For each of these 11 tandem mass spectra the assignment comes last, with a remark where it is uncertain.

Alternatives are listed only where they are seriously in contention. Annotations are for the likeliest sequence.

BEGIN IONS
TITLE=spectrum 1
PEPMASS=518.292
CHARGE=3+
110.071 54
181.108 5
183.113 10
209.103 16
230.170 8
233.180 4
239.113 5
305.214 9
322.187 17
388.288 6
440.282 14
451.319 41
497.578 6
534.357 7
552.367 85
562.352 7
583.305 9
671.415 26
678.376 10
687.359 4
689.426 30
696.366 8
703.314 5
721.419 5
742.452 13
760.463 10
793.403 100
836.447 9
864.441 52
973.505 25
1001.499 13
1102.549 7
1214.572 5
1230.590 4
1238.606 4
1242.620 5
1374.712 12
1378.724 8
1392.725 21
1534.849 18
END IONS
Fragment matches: 451.319 y1+ +K[TMTpro] | 552.367 y2+ +T | 689.426 y3+ +H | 760.463 y4+ +A | 678.376 b3+ +[TMTpro]-Q[Ammonia-loss]VY | 793.403 b4+ +D | 864.441 b5+ +A | 1001.499 b6+ +H | 1102.549 b7+ +T | 534.357 y2-H2O+ | 671.415 y3-H2O+ | 742.452 y4-H2O+ | 836.447 a5+ | 973.505 a6+ | 181.108 int(AH-CO) | 209.103 int(AH) | 239.113 int(HT) | 110.071 imm. H | 305.214 whole tag
Leading candidate: [TMTpro]-Q[Ammonia-loss]VYDAHTK[TMTpro], favoured, 70%

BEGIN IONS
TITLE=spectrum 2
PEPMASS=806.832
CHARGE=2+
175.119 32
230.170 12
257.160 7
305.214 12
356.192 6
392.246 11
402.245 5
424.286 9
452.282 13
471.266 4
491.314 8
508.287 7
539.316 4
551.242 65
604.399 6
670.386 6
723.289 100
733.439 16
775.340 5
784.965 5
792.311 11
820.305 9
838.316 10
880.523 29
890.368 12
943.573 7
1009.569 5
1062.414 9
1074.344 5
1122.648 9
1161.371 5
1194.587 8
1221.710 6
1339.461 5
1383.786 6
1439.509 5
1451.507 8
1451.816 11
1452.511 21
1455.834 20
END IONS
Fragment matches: 175.119 y1+ +R | 402.245 y4+ +GAV | 551.242 y5+ +C[+45.9877] | 723.289 y7+ +GD | 838.316 y8+ +N[+0.9840] | 1074.344 y10+ +SC[+45.9877] | 1161.371 y11+ +S | 452.282 b1+ +[+304.2071]-F | 539.316 b2+ +S | 775.340 b4+ +SC[+45.9877] | 890.368 b5+ +N[+0.9840] | 1062.414 b7+ +GD | 1339.461 b10+ +C[+45.9877]GA | 257.160 y2-NH3+ | 820.305 y8-H2O+ | 424.286 a1+ | 305.214 whole tag
Leading candidate: [+304.2071]-FSSC[+45.9877]N[+0.9840]GDC[+45.9877]GAVR, probable, 90%

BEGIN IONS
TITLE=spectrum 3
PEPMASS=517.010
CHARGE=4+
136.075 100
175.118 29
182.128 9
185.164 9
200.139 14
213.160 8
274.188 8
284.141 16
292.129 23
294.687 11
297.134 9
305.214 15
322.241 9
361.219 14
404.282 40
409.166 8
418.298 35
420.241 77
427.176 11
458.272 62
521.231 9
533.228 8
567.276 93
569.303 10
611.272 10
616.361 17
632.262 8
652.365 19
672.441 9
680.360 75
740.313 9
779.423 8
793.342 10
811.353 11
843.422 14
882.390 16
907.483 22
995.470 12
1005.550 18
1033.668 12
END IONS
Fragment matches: 175.118 y1+ +R | 274.188 y2+ +V | 361.219 y3+ +S | 458.272 y4+ +P | 611.272 y5+ +E[Cation:Al] | 740.313 y6+ +E | 811.353 y7+ +A | 882.390 y8+ +A | 995.470 y9+ +L | 420.241 b1+ +[TMTpro]-D | 567.276 b2+ +M[Oxidation] | 680.360 b3+ +L | 843.422 b4+ +Y | 297.134 y5-H2O++ | 793.342 y7-H2O+ | 616.361 b3-CH4SO+ | 779.423 b4-CH4SO+ | 907.483 b5-CH4SO+ | 652.365 a3+ | 185.164 int(VL-CO) | 213.160 int(VL) | 292.129 int(YQ) | 136.075 imm. Y | 305.214 whole tag
Leading candidate: [TMTpro]-DM[Oxidation]LYQVLAAEEPSVR and an aluminium ion in place of three protons (+23.958 Da), position not fixed by the fragments, probable, 90%

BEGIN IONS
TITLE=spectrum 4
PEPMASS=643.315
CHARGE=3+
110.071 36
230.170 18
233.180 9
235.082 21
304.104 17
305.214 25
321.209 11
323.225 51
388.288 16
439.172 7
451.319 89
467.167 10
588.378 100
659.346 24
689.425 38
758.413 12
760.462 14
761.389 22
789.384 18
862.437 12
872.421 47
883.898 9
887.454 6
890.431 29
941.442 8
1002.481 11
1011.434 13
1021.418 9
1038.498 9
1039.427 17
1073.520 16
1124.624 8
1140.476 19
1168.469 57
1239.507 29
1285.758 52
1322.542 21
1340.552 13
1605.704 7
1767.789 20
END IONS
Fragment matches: 451.319 y1+ +K[+304.2071] | 588.378 y2+ +H | 689.425 y3+ +T | 760.462 y4+ +A | 1038.498 y6+ +C[+45.9877]E | 789.384 b4+ | 890.431 b5+ +T | 1039.427 b6+ +C[+45.9877] | 1168.469 b7+ +E | 1239.507 b8+ +A | 1340.552 b9+ +T | 872.421 b5-H2O+ | 1021.418 b6-H2O+ | 1322.542 b9-H2O+ | 761.389 a4+ | 862.437 a5+ | 1011.434 a6+ | 1140.476 a7+ | 110.071 imm. H | 305.214 whole tag
Leading candidate: [+304.2071]-HN[-17.0265]SYTC[+45.9877]EATHK[+304.2071], outside chance, 35%

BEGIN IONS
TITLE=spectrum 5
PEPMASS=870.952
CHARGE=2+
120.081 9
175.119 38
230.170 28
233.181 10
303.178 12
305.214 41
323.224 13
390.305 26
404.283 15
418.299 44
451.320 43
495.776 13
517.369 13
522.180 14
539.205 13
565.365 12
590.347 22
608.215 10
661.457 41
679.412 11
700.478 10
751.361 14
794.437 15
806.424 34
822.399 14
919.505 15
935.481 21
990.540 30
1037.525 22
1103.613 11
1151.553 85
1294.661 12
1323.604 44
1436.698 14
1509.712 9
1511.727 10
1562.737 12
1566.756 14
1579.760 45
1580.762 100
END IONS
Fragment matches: 175.119 y1+ +R | 303.178 y2+ +Q | 539.205 y4+ +C[+45.9877]S | 751.361 y6+ +LV | 822.399 y7+ +A | 935.481 y8+ +L | 1151.553 y10+ +SE | 1323.604 y12+ +GD | 418.299 b1+ +[+304.2071]-L | 590.347 b3+ +GD | 806.424 b5+ +SE | 919.505 b6+ +L | 990.540 b7+ +A | 1103.613 b8+ +L | 522.180 y4-NH3+ | 390.305 a1+ | 305.214 whole tag
Leading candidate: [+304.2071]-LGDSELALVC[+45.9877]SQR, probable, 90%

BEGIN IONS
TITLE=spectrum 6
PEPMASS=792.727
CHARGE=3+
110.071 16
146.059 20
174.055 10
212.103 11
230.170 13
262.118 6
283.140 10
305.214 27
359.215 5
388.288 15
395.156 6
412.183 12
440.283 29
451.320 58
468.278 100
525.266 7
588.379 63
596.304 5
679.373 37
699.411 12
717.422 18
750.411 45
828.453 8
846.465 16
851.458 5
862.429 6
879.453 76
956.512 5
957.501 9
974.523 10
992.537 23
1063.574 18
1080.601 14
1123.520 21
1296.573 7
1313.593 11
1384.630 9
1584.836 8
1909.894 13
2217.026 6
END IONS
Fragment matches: 451.320 y1+ +K[+304.2071] | 588.379 y2+ +H | 717.422 y3+ +E | 359.215 y3++ | 846.465 y4+ +E | 974.523 y5+ +Q | 1123.520 y6+ +C[+45.9877] | 1313.593 y7+ +W[+3.9949] | 1384.630 y8+ +A | 468.278 b1+ +[+304.2071]-Y | 679.373 b3+ +PN | 750.411 b4+ +A | 879.453 b5+ +E | 992.537 b6+ +L | 1063.574 b7+ +A | 699.411 y3-H2O+ | 828.453 y4-H2O+ | 956.512 y5-H2O+ | 957.501 y5-NH3+ | 1296.573 y7-NH3+ | 862.429 b5-NH3+ | 440.283 a1+ | 851.458 a5+ | 212.103 int(PN) | 262.118 int(AW[+3.9949]) | 283.140 int(PNA) | 412.183 int(PNAE) | 525.266 int(PNAEL) | 596.304 int(PNAELA) | 110.071 imm. H | 305.214 whole tag
Leading candidate: [+304.2071]-YPNAELAW[+3.9949]C[+45.9877]QEEHK[+304.2071], uncertain, 40%

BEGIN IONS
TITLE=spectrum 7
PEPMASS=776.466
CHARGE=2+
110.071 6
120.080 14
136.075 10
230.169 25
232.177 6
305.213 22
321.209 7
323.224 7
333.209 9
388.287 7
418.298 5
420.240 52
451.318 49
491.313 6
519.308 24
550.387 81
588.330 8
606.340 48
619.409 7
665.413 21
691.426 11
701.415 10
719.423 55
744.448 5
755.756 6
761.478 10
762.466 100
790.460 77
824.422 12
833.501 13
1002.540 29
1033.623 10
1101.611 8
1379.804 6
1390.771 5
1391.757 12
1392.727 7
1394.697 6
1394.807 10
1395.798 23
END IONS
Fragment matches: 451.318 y1+ +K[TMTpro] | 550.387 y2+ +V | 665.413 y3+ +N[Deamidated] | 762.466 y4+ +P | 833.501 y5+ +A | 1033.623 y7+ +SL | 420.240 b1+ +[TMTpro]-D | 519.308 b2+ +V | 606.340 b3+ +S | 719.423 b4+ +L | 790.460 b5+ +A | 1002.540 b7+ +PN[Deamidated] | 1101.611 b8+ +V | 588.330 b3-H2O+ | 701.415 b4-H2O+ | 491.313 a2+ | 691.426 a4+ | 305.213 whole tag
Leading candidate: [TMTpro]-DVSLAPN[Deamidated]VK[TMTpro], secure, 99%

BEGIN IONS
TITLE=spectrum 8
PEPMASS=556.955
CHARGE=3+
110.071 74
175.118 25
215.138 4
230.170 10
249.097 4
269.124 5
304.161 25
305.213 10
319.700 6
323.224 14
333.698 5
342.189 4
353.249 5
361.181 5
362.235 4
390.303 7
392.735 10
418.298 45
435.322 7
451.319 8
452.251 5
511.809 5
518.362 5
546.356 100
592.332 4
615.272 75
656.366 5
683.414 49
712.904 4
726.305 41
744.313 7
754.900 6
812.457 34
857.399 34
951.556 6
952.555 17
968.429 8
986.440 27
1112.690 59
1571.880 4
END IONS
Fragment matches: 175.118 y1+ +R | 304.161 y2+ +E | 615.272 y5+ +E[Dehydrated]AE | 744.313 y6+ +E | 857.399 y7+ +L | 986.440 y8+ +E | 418.298 b1+ +[TMTpro]-I | 546.356 b2+ +Q | 683.414 b3+ +H | 812.457 b4+ +E | 726.305 y6-H2O+ | 968.429 y8-H2O+ | 333.698 b3-NH3++ | 390.303 a1+ | 518.362 a2+ | 110.071 imm. H | 305.213 whole tag
Leading candidate: [TMTpro]-IQHELEE[Dehydrated]AEER, outside chance, 25%; or [TMTpro]-IQHELEEAE[Dehydrated]ER, outside chance, 25%; or [TMTpro]-LQHELEE[Dehydrated]AEER, outside chance, 25%; or [TMTpro]-IQHELEEAEE[Dehydrated]R, outside chance, 5%

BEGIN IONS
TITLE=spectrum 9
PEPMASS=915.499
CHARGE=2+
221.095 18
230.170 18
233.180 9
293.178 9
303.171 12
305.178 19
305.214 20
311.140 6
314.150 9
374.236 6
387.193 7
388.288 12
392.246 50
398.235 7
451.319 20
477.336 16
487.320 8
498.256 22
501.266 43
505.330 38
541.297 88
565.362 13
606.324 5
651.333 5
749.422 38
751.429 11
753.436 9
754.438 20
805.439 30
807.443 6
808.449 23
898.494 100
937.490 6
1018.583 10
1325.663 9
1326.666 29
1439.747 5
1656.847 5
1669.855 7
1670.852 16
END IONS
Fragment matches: 451.319 y1+ +K[TMTpro] | 565.362 y2+ +N | 808.449 y4+ +NE | 937.490 y5+ +E | 1325.663 y8+ +PTW[Trp->Kynurenin] | 392.246 b1+ +[TMTpro]-S | 505.330 b2+ +L | 487.320 b2-H2O+ | 477.336 a2+ | 305.214 whole tag
Leading candidate: [TMTpro]-SLPTW[Trp->Kynurenin]ENENK[TMTpro], probable, 85%

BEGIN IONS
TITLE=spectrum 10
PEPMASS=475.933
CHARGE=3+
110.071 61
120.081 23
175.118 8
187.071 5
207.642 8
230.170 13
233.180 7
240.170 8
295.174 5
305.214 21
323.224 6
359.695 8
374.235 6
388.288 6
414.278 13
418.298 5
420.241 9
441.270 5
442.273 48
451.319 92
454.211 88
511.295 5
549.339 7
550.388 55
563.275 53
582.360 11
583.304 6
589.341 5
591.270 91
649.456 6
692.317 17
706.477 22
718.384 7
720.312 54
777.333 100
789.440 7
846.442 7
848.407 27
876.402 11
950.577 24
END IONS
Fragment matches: 451.319 y1+ +K[+304.2071] | 550.388 y2+ +V | 649.456 y3+ +V | 706.477 y4+ +G | 454.211 b1+ +[+304.2071]-C[+45.9877] | 591.270 b2+ +H | 720.312 b3+ +E | 777.333 b4+ +G | 876.402 b5+ +V | 563.275 a2+ | 692.317 a3+ | 848.407 a5+ | 187.071 int(EG) | 110.071 imm. H | 305.214 whole tag
Leading candidate: [+304.2071]-C[+45.9877]HEGVVK[+304.2071], probable, 90%

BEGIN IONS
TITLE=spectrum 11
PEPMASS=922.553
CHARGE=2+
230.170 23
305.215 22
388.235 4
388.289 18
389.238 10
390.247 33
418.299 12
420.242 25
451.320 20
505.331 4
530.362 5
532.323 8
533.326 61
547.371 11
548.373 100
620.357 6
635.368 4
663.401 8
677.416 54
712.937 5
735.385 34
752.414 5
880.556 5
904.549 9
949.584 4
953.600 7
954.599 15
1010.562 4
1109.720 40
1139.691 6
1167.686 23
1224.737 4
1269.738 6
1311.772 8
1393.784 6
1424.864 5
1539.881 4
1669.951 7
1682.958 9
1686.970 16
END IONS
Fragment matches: 451.320 y1+ +K[TMTpro] | 677.416 y3+ +PE | 1109.720 y4+ +K[TMTpro] | 1224.737 y5+ +D | 1311.772 y6+ +S | 1424.864 y7+ +I | 712.937 y7++ | 420.242 b1+ +[TMTpro]-D | 533.326 b2+ +I | 620.357 b3+ +S | 735.385 b4+ +D | 1167.686 b5+ +K[TMTpro] | 1393.784 b7+ +PE | 505.331 a2+ | 1139.691 a5+ | 530.362 int(K[TMTpro]P) | 635.368 int(SDK[TMTpro]) | 305.215 whole tag
Leading candidate: [TMTpro]-DISDK[TMTpro]PEK[TMTpro], secure, 99%

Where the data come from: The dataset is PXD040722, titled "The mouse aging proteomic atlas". Derived from Mus musculus. enzyme=trypsin. Instrument | Orbitrap Fusion Lumos.